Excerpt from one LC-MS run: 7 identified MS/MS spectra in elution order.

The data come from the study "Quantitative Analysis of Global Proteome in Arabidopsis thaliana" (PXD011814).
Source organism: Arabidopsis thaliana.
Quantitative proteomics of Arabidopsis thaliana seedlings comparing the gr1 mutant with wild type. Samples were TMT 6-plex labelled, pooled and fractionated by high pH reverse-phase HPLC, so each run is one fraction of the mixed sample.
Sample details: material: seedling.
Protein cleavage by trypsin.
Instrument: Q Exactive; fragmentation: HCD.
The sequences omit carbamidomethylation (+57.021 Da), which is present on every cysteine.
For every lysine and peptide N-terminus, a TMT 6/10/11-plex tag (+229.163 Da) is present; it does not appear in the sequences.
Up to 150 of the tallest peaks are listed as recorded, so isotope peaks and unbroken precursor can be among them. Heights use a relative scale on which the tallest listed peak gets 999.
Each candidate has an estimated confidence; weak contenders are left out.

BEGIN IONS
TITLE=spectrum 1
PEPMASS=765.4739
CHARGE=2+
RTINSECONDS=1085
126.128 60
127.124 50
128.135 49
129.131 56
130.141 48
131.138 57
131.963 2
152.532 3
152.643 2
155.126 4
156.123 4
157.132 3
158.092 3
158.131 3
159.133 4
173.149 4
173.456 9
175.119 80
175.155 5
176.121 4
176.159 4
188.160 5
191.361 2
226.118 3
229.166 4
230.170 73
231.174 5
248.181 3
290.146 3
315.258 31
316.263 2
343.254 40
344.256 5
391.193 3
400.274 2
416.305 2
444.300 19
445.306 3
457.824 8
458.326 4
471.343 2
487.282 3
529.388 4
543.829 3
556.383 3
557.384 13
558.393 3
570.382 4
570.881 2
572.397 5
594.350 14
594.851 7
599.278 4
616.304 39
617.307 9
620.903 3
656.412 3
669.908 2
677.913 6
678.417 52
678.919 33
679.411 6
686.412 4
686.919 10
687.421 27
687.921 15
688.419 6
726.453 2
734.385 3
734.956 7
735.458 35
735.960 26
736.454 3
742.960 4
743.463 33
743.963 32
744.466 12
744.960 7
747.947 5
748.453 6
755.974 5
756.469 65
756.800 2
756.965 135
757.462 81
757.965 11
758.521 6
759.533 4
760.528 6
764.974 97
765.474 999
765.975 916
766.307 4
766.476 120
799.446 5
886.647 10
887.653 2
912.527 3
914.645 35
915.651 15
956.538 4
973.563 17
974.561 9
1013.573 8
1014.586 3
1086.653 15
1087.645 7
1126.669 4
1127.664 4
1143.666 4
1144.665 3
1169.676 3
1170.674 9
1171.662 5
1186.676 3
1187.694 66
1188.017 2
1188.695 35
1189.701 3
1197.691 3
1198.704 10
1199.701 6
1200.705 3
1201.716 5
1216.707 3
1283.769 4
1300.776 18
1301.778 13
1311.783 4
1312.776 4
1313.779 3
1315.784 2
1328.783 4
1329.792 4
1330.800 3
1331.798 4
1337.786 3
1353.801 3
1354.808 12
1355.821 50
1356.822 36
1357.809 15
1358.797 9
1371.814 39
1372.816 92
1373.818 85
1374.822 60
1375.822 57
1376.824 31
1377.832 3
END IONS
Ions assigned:
175.119 → y(1) +R
290.146 → y(2) +D
391.193 → y(3) +T
616.304 → y(5) +PQ
973.563 → y(6) +K
487.282 → y(6)++
1086.653 → y(7) +I
543.829 → y(7)++
1187.694 → y(8) +T
594.350 → y(8)++
343.254 → b(1) +I
444.300 → b(2) +T
557.384 → b(3) +I
914.645 → b(4) +K
457.824 → b(4)++
570.382 → b(6)++ +PQ
620.903 → b(7)++ +T
1355.821 → b(8) +D
678.417 → b(8)++
158.092 → y(1)-NH3
599.278 → y(5)-NH3
956.538 → y(6)-NH3
1169.676 → y(8)-H2O
1170.674 → y(8)-NH3
669.908 → b(8)-NH3++
315.258 → a(1)
416.305 → a(2)
529.388 → a(3)
886.647 → a(4)
756.469 → parent-H2O++
756.965 → parent-NH3++
765.474 → parent++
226.118 → internal PQ
572.397 → internal TIK
230.170 → intact tag
126.128 → tag reporter
127.124 → tag reporter
128.135 → tag reporter
129.131 → tag reporter
130.141 → tag reporter
131.138 → tag reporter
176.121 → y(1) M+1
231.174 → intact tag M+1
316.263 → a(1) M+1
344.256 → b(1) M+1
445.306 → b(2) M+1
458.326 → b(4)++ M+1
570.881 → b(6)++ M+1
594.851 → y(8)++ M+1
617.307 → y(5) M+1
678.919 → b(8)++ M+1
757.462 → parent-NH3++ M+1
757.965 → parent-NH3++ M+2
765.975 → parent++ M+1
766.476 → parent++ M+2
887.653 → a(4) M+1
915.651 → b(4) M+1
974.561 → y(6) M+1
1188.695 → y(8) M+1
1189.701 → y(8) M+2
1356.822 → b(8) M+1
Peptide matches:
1. ITIKPQTDR, very strong
Modified residues: only the fixed ones; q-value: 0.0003; Measured neutral mass: 1528.933 Da

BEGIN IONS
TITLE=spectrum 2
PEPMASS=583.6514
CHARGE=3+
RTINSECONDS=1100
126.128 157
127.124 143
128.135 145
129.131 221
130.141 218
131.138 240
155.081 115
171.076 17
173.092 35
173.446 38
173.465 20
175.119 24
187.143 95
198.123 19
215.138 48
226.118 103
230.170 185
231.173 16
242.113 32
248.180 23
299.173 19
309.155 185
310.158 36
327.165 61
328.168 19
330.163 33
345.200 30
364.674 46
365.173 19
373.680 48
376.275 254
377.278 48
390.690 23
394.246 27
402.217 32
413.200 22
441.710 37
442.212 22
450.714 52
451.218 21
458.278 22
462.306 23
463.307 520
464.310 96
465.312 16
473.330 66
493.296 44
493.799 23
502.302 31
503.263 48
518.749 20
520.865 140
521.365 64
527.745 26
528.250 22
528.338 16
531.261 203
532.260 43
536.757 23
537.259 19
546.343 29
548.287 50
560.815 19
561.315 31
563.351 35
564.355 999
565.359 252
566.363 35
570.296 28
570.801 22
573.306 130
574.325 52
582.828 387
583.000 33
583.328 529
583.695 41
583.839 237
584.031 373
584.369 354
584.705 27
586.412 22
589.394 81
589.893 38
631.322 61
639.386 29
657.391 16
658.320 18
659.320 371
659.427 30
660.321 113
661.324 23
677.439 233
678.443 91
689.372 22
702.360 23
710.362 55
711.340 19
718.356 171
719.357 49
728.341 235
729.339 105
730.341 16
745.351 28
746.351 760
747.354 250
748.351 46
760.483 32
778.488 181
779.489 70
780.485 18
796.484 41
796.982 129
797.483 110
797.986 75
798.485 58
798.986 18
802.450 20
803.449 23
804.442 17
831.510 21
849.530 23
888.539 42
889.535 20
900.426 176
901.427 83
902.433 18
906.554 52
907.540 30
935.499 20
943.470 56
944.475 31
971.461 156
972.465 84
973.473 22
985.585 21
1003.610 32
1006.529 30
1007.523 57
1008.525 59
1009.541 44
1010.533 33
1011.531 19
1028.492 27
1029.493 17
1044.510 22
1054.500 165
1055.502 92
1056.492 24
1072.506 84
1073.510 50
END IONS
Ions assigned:
376.275 → y(1) +K
463.307 → y(2) +S
564.355 → y(3) +T
677.439 → y(4) +L
778.488 → y(5) +T
849.530 → y(6) +A
502.302 → y(8)++ +PG
345.200 → b(1) +D
402.217 → b(2) +G
531.261 → b(3) +E
659.320 → b(4) +Q
746.351 → b(5) +S
900.426 → b(7) +PG
971.461 → b(8) +A
1072.506 → b(9) +T
546.343 → y(3)-H2O
659.427 → y(4)-H2O
760.483 → y(5)-H2O
831.510 → y(6)-H2O
888.539 → y(7)-H2O
985.585 → y(8)-H2O
493.296 → y(8)-H2O++
728.341 → b(5)-H2O
1054.500 → b(9)-H2O
503.263 → a(3)
631.322 → a(4)
718.356 → a(5)
943.470 → a(8)
1044.510 → a(9)
155.081 → internal PG
173.092 → internal AT
187.143 → internal TL-CO
215.138 → internal TL
226.118 → internal PGA
242.113 → internal SPG
327.165 → internal PGAT
230.170 → intact tag
126.128 → tag reporter
127.124 → tag reporter
128.135 → tag reporter
129.131 → tag reporter
130.141 → tag reporter
131.138 → tag reporter
231.173 → intact tag M+1
328.168 → internal PGAT M+1
377.278 → y(1) M+1
464.310 → y(2) M+1
465.312 → y(2) M+2
493.799 → y(8)-H2O++ M+1
532.260 → b(3) M+1
565.359 → y(3) M+1
566.363 → y(3) M+2
660.321 → b(4) M+1
661.324 → b(4) M+2
678.443 → y(4) M+1
719.357 → a(5) M+1
729.339 → b(5)-H2O M+1
730.341 → b(5)-H2O M+2
747.354 → b(5) M+1
748.351 → b(5) M+2
779.489 → y(5) M+1
889.535 → y(7)-H2O M+1
901.427 → b(7) M+1
902.433 → b(7) M+2
944.475 → a(8) M+1
972.465 → b(8) M+1
973.473 → b(8) M+2
1055.502 → b(9)-H2O M+1
1073.510 → b(9) M+1
Peptide matches:
1. DGEQSPGATLTSK, very strong
Modified residues: only the fixed ones; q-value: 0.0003; Measured neutral mass: 1747.932 Da

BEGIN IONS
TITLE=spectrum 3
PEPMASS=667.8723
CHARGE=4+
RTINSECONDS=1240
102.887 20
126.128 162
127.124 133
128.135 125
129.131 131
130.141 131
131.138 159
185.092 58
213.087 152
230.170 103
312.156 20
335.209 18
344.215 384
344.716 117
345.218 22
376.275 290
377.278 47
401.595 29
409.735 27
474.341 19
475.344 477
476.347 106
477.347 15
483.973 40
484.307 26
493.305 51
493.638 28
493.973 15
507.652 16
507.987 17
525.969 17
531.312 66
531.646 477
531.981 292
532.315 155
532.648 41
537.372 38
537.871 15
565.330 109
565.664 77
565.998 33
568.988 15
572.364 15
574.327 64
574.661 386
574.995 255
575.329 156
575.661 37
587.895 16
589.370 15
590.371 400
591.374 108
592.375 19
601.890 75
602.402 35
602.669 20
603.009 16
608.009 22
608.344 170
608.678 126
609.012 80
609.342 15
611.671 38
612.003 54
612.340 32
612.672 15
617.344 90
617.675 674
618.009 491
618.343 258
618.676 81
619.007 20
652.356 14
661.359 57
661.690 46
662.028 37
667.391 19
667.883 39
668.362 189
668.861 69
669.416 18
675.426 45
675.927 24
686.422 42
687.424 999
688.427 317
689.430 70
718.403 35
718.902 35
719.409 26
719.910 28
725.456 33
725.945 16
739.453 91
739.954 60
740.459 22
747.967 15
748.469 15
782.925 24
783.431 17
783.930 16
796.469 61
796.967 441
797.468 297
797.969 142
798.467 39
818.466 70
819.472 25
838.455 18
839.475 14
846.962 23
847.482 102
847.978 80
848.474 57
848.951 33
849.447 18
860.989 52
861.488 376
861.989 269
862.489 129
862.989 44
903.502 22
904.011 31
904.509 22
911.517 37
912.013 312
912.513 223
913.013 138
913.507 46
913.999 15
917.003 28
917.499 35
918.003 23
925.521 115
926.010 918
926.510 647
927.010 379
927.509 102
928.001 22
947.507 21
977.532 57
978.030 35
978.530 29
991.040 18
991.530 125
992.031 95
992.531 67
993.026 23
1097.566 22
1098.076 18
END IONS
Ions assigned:
376.275 → y(1) +K
475.344 → y(2) +V
590.371 → y(3) +D
687.424 → y(4) +P
344.215 → y(4)++
818.466 → y(5) +M
409.735 → y(5)++
947.507 → y(6) +E
537.372 → b(3)++ +KKE
601.890 → b(4)++ +E
401.595 → b(4)+++
675.426 → b(5)++ +F
739.453 → b(6)++ +Q
493.305 → b(6)+++
796.967 → b(7)++ +D
531.646 → b(7)+++
861.488 → b(8)++ +E
574.661 → b(8)+++
926.010 → b(9)++ +E
617.675 → b(9)+++
991.530 → b(10)++ +M
661.359 → b(10)+++
1097.566 → b(12)++ +PD
572.364 → y(3)-H2O
669.416 → y(4)-H2O
335.209 → y(4)-H2O++
917.003 → b(9)-H2O++
917.499 → b(9)-NH3++
185.092 → internal PD-CO
213.087 → internal PD
312.156 → internal PDV
230.170 → intact tag
126.128 → tag reporter
127.124 → tag reporter
128.135 → tag reporter
129.131 → tag reporter
130.141 → tag reporter
131.138 → tag reporter
344.716 → y(4)++ M+1
345.218 → y(4)++ M+2
377.278 → y(1) M+1
476.347 → y(2) M+1
477.347 → y(2) M+2
493.638 → b(6)+++ M+1
493.973 → b(6)+++ M+2
531.981 → b(7)+++ M+1
532.315 → b(7)+++ M+2
532.648 → b(7)+++ M+3
537.871 → b(3)++ M+1
574.995 → b(8)+++ M+1
575.329 → b(8)+++ M+2
575.661 → b(8)+++ M+3
591.374 → y(3) M+1
592.375 → y(3) M+2
618.009 → b(9)+++ M+1
618.343 → b(9)+++ M+2
618.676 → b(9)+++ M+3
661.690 → b(10)+++ M+1
662.028 → b(10)+++ M+2
675.927 → b(5)++ M+1
688.427 → y(4) M+1
689.430 → y(4) M+2
739.954 → b(6)++ M+1
740.459 → b(6)++ M+2
797.468 → b(7)++ M+1
797.969 → b(7)++ M+2
798.467 → b(7)++ M+3
819.472 → y(5) M+1
861.989 → b(8)++ M+1
862.489 → b(8)++ M+2
862.989 → b(8)++ M+3
918.003 → b(9)-NH3++ M+1
926.510 → b(9)++ M+1
927.010 → b(9)++ M+2
927.509 → b(9)++ M+3
992.031 → b(10)++ M+1
992.531 → b(10)++ M+2
993.026 → b(10)++ M+3
1098.076 → b(12)++ M+1
Peptide matches:
1. KKEEFQDEEMPDVK, very strong
Modified residues: only the fixed ones; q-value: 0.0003; Measured neutral mass: 2667.460 Da

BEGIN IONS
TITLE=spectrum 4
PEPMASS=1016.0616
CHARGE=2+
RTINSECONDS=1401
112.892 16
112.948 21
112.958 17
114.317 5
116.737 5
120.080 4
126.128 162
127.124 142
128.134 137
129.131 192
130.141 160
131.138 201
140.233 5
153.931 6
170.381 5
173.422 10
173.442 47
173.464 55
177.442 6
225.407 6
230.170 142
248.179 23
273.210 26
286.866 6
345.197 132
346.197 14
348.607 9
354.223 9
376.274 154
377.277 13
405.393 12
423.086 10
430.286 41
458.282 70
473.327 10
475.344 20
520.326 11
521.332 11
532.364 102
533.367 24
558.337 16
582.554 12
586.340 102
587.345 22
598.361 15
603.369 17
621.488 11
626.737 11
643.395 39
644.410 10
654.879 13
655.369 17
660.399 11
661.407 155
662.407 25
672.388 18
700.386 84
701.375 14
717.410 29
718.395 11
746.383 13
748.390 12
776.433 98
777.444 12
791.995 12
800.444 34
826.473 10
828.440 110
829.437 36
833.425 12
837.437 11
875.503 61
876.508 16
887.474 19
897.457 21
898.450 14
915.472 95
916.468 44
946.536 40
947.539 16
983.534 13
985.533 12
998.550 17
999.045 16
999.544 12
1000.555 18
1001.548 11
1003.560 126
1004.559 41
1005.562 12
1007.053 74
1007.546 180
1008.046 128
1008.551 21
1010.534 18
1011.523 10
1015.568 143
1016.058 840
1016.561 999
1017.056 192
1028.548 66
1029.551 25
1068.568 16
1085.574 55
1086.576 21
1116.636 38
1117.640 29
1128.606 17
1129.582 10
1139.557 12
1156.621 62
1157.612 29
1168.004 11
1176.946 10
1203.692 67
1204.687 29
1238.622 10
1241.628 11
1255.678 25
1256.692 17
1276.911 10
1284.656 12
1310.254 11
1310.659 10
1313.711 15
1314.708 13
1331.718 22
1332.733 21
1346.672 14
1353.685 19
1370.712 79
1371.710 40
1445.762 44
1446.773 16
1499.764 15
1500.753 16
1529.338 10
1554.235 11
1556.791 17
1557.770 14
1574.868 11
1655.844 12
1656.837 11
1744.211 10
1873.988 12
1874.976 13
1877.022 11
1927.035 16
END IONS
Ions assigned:
376.274 → y(1) +K
475.344 → y(2) +V
532.364 → y(3) +G
661.407 → y(4) +E
776.433 → y(5) +D
875.503 → y(6) +V
946.536 → y(7) +A
1003.560 → y(8) +G
1116.636 → y(9) +L
1203.692 → y(10) +S
1331.718 → y(11) +Q
1445.762 → y(12) +N
345.197 → b(1) +D
458.282 → b(2) +L
586.340 → b(3) +Q
700.386 → b(4) +N
828.440 → b(5) +Q
915.472 → b(6) +S
1028.548 → b(7) +L
1085.574 → b(8) +G
1156.621 → b(9) +A
1255.678 → b(10) +V
1370.712 → b(11) +D
1499.764 → b(12) +E
1556.791 → b(13) +G
1655.844 → b(14) +V
643.395 → y(4)-H2O
1313.711 → y(11)-H2O
897.457 → b(6)-H2O
1010.534 → b(7)-H2O
1011.523 → b(7)-NH3
1068.568 → b(8)-NH3
1353.685 → b(11)-NH3
430.286 → a(2)
558.337 → a(3)
672.388 → a(4)
800.444 → a(5)
887.474 → a(6)
1000.555 → a(7)
1007.053 → parent-H2O++
1007.546 → parent-NH3++
1016.058 → parent++
230.170 → intact tag
126.128 → tag reporter
127.124 → tag reporter
128.134 → tag reporter
129.131 → tag reporter
130.141 → tag reporter
131.138 → tag reporter
346.197 → b(1) M+1
377.277 → y(1) M+1
533.367 → y(3) M+1
587.345 → b(3) M+1
662.407 → y(4) M+1
777.444 → y(5) M+1
829.437 → b(5) M+1
876.508 → y(6) M+1
916.468 → b(6) M+1
947.539 → y(7) M+1
1004.559 → y(8) M+1
1005.562 → y(8) M+2
1008.046 → parent-NH3++ M+1
1008.551 → parent-NH3++ M+2
1016.561 → parent++ M+1
1017.056 → parent++ M+2
1029.551 → b(7) M+1
1086.576 → b(8) M+1
1117.640 → y(9) M+1
1204.687 → y(10) M+1
1256.692 → b(10) M+1
1314.708 → y(11)-H2O M+1
1332.733 → y(11) M+1
1371.710 → b(11) M+1
1446.773 → y(12) M+1
1656.837 → b(14) M+1
Peptide matches:
1. DLQNQSLGAVDEGVK, very strong
Modified residues: only the fixed ones; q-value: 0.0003; Measured neutral mass: 2030.109 Da

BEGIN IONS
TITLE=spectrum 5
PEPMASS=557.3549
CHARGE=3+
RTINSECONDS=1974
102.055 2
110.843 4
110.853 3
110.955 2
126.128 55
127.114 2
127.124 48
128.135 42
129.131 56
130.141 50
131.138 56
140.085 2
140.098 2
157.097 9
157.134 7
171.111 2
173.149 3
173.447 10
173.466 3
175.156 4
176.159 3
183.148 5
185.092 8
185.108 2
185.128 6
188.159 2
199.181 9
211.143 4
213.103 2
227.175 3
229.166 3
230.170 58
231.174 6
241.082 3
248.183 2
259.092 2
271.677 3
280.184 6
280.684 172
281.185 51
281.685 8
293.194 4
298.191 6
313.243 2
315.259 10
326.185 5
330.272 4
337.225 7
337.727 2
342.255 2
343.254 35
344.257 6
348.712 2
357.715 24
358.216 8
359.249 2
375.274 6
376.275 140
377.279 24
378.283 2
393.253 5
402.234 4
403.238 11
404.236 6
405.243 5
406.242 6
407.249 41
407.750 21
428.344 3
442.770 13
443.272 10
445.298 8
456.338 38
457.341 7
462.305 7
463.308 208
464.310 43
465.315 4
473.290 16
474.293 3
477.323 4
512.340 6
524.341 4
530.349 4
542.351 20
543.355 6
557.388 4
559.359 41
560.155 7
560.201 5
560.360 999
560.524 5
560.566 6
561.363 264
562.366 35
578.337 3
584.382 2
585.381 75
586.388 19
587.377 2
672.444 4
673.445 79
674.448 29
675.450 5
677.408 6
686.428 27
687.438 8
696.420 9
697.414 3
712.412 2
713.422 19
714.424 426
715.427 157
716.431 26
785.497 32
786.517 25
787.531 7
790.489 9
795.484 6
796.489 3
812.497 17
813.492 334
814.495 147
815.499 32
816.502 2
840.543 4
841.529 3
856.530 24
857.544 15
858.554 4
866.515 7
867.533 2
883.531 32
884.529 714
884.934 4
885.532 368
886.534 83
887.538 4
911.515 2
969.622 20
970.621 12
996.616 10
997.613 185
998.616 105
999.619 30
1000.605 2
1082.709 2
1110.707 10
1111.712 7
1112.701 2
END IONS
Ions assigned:
376.275 → y(1) +K
463.308 → y(2) +S
560.360 → y(3) +P
280.684 → y(3)++
673.445 → y(4) +I
337.225 → y(4)++
443.272 → y(10)+++
343.254 → b(1) +I
456.338 → b(2) +L
585.381 → b(3) +E
714.424 → b(4) +E
813.492 → b(5) +V
884.529 → b(6) +A
997.613 → b(7) +I
1110.707 → b(8) +I
359.249 → y(1)-NH3
445.298 → y(2)-H2O
542.351 → y(3)-H2O
271.677 → y(3)-H2O++
840.543 → y(6)-NH3
696.420 → b(4)-H2O
795.484 → b(5)-H2O
866.515 → b(6)-H2O
315.259 → a(1)
428.344 → a(2)
686.428 → a(4)
785.497 → a(5)
856.530 → a(6)
969.622 → a(7)
1082.709 → a(8)
157.097 → internal PS-CO
157.134 → internal AI-CO
171.111 → internal VA
183.148 → internal IP-CO
185.092 → internal PS
185.128 → internal AI
199.181 → internal II-CO
211.143 → internal IP
227.175 → internal II
241.082 → internal EE-H2O
259.092 → internal EE
102.055 → imm(E)
230.170 → intact tag
126.128 → tag reporter
127.124 → tag reporter
128.135 → tag reporter
129.131 → tag reporter
130.141 → tag reporter
131.138 → tag reporter
231.174 → intact tag M+1
281.185 → y(3)++ M+1
281.685 → y(3)++ M+2
337.727 → y(4)++ M+1
344.257 → b(1) M+1
377.279 → y(1) M+1
378.283 → y(1) M+2
457.341 → b(2) M+1
464.310 → y(2) M+1
465.315 → y(2) M+2
543.355 → y(3)-H2O M+1
561.363 → y(3) M+1
562.366 → y(3) M+2
586.388 → b(3) M+1
674.448 → y(4) M+1
675.450 → y(4) M+2
687.438 → a(4) M+1
715.427 → b(4) M+1
716.431 → b(4) M+2
796.489 → b(5)-H2O M+1
814.495 → b(5) M+1
815.499 → b(5) M+2
816.502 → b(5) M+3
885.532 → b(6) M+1
886.534 → b(6) M+2
887.538 → b(6) M+3
970.621 → a(7) M+1
998.616 → b(7) M+1
999.619 → b(7) M+2
1111.712 → b(8) M+1
Peptide matches:
1. ILEEVAIIPSK, very strong
Modified residues: only the fixed ones; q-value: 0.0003; Measured neutral mass: 1669.043 Da

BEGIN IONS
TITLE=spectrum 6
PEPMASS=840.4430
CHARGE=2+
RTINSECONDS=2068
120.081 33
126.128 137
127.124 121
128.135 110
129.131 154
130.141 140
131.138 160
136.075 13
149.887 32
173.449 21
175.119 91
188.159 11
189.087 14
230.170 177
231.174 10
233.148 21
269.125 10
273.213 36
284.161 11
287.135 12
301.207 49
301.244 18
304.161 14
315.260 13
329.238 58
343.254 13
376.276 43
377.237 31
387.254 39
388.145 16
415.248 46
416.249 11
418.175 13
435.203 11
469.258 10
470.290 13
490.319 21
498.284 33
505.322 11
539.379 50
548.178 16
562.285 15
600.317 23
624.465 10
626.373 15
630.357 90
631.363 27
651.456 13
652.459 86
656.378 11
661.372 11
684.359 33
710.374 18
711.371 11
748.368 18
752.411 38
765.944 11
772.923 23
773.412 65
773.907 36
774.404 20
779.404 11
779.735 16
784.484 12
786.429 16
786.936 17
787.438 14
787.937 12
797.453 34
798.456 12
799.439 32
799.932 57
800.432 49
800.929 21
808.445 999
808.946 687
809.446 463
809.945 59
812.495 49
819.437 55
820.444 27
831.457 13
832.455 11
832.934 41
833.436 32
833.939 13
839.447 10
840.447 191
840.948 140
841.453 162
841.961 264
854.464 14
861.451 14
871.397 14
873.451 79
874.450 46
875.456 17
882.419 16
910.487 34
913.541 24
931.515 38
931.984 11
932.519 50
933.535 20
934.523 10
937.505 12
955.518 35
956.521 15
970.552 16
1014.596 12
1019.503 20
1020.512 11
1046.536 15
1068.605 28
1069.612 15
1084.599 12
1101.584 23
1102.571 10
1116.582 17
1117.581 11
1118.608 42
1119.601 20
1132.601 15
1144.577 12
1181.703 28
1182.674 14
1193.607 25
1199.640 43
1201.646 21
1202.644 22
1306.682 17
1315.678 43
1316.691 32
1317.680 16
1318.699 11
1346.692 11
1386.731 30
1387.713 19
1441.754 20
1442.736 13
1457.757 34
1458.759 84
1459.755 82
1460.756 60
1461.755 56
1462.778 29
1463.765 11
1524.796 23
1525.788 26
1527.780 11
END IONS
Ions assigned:
175.119 → y(1) +R
304.161 → y(2) +E
435.203 → y(3) +M
661.372 → y(5) +LL
819.437 → y(7) +GT
932.519 → y(8) +L
1118.608 → y(9) +W
301.207 → b(1) +A
415.248 → b(2) +N
562.285 → b(3) +M(ox)
748.368 → b(4) +W
861.451 → b(5) +L
1019.503 → b(7) +GT
1132.601 → b(8) +L
287.135 → y(2)-NH3
418.175 → y(3)-NH3
1101.584 → y(9)-NH3
1201.646 → y(10)-CH4SO
1315.678 → y(11)-CH4SO
498.284 → b(3)-CH4SO
797.453 → b(5)-CH4SO
955.518 → b(7)-CH4SO
1068.605 → b(8)-CH4SO
273.213 → a(1)
387.254 → a(2)
808.445 → parent-CH4SO++
840.447 → parent++
230.170 → intact tag
126.128 → tag reporter
127.124 → tag reporter
128.135 → tag reporter
129.131 → tag reporter
130.141 → tag reporter
131.138 → tag reporter
231.174 → intact tag M+1
416.249 → b(2) M+1
798.456 → b(5)-CH4SO M+1
808.946 → parent-CH4SO++ M+1
809.446 → parent-CH4SO++ M+2
809.945 → parent-CH4SO++ M+3
820.444 → y(7) M+1
840.948 → parent++ M+1
841.453 → parent++ M+2
841.961 → parent++ M+3
956.521 → b(7)-CH4SO M+1
1020.512 → b(7) M+1
1069.612 → b(8)-CH4SO M+1
1202.644 → y(10)-CH4SO M+1
1316.691 → y(11)-CH4SO M+1
Peptide matches:
1. ANM(ox)WLGTLLMER, strong
Modified residues: oxidation on M3; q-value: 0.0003; Measured neutral mass: 1678.871 Da

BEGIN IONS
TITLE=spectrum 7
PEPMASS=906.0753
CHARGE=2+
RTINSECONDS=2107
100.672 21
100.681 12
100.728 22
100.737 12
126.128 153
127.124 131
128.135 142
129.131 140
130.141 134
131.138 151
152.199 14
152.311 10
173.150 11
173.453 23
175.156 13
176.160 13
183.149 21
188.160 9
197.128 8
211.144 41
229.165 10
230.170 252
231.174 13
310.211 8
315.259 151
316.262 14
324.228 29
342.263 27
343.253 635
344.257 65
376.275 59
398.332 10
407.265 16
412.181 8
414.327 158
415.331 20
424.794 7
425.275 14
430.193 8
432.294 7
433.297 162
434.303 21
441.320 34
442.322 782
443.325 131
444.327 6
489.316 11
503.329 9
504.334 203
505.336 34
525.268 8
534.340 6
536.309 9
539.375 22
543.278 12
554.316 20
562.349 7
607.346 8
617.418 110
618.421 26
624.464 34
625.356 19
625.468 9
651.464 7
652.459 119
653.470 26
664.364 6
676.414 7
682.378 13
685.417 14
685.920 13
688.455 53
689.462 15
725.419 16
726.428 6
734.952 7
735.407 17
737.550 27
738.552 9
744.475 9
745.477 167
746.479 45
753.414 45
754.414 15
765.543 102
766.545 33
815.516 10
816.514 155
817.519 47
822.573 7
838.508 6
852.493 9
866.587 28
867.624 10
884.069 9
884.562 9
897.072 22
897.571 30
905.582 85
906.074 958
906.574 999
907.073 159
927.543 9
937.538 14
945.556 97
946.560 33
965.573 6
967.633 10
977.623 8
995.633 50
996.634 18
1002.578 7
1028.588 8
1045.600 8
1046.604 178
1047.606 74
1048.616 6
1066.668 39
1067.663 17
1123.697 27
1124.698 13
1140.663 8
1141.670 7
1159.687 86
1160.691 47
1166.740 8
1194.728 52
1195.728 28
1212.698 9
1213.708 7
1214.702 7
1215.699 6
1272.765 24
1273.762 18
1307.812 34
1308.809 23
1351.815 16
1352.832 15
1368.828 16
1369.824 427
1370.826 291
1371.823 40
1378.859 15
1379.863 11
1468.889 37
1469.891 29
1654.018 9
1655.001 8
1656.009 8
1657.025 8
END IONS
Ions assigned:
376.275 → y(1) +K
433.297 → y(2) +G
504.334 → y(3) +A
617.418 → y(4) +I
688.455 → y(5) +A
745.477 → y(6) +G
816.514 → y(7) +A
945.556 → y(8) +E
1046.604 → y(9) +T
1159.687 → y(10) +L
1272.765 → y(11) +L
1369.824 → y(12) +P
685.417 → y(12)++
1468.889 → y(13) +V
734.952 → y(13)++
343.253 → b(1) +L
442.322 → b(2) +V
539.375 → b(3) +P
652.459 → b(4) +L
765.543 → b(5) +L
866.587 → b(6) +T
995.633 → b(7) +E
1066.668 → b(8) +A
1123.697 → b(9) +G
1194.728 → b(10) +A
1307.812 → b(11) +I
1378.859 → b(12) +A
927.543 → y(8)-H2O
1028.588 → y(9)-H2O
1351.815 → y(12)-H2O
676.414 → y(12)-H2O++
977.623 → b(7)-H2O
315.259 → a(1)
414.327 → a(2)
624.464 → a(4)
737.550 → a(5)
967.633 → a(7)
1166.740 → a(10)
897.072 → parent-H2O++
906.074 → parent++
183.149 → internal PL-CO
197.128 → internal VP
211.144 → internal PL
310.211 → internal VPL
324.228 → internal PLL
425.275 → internal PLLT
554.316 → internal PLLTE
625.356 → internal PLLTEA
230.170 → intact tag
126.128 → tag reporter
127.124 → tag reporter
128.135 → tag reporter
129.131 → tag reporter
130.141 → tag reporter
131.138 → tag reporter
231.174 → intact tag M+1
316.262 → a(1) M+1
344.257 → b(1) M+1
415.331 → a(2) M+1
434.303 → y(2) M+1
443.325 → b(2) M+1
444.327 → b(2) M+2
505.336 → y(3) M+1
618.421 → y(4) M+1
625.468 → a(4) M+1
685.920 → y(12)++ M+1
689.462 → y(5) M+1
738.552 → a(5) M+1
746.479 → y(6) M+1
766.545 → b(5) M+1
817.519 → y(7) M+1
897.571 → parent-H2O++ M+1
906.574 → parent++ M+1
907.073 → parent++ M+2
946.560 → y(8) M+1
996.634 → b(7) M+1
1047.606 → y(9) M+1
1048.616 → y(9) M+2
1067.663 → b(8) M+1
1124.698 → b(9) M+1
1160.691 → y(10) M+1
1195.728 → b(10) M+1
1273.762 → y(11) M+1
1308.809 → b(11) M+1
1370.826 → y(12) M+1
1371.823 → y(12) M+2
1379.863 → b(12) M+1
1469.891 → y(13) M+1
Peptide matches:
1. LVPLLTEAGAIAGK, very strong
Modified residues: only the fixed ones; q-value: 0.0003; Measured neutral mass: 1810.136 Da